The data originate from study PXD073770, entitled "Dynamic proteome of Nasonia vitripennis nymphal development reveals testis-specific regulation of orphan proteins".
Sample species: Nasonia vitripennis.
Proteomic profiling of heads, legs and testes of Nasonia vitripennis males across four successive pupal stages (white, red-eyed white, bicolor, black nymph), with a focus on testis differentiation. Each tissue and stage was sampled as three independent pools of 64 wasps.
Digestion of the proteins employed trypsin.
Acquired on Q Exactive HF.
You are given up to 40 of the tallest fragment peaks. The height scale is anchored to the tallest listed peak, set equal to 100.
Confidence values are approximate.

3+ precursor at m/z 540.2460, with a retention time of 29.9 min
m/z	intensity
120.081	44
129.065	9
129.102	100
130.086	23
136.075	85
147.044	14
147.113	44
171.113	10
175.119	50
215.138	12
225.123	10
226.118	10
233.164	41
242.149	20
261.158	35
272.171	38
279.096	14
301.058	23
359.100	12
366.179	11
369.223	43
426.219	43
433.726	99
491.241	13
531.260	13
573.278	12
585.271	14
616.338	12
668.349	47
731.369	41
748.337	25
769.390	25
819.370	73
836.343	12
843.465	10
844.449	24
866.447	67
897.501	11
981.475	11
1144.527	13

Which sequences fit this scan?
GNM[+15.9949]GVYDPTEIHNR (confidence 99%)

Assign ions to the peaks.
- 175.119: y1
- 426.219: y3
- 668.349: y5
- 769.390: y6
- 866.447: y7
- 433.726: y7++
- 981.475: y8
- 491.241: y8++
- 1144.527: y9
- 359.100: b4-NH3
- 136.075: Imm-Y

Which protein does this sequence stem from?
Protein cornichon homolog 4 (100120920, A0A7M7G5K3), residues 95 to 108.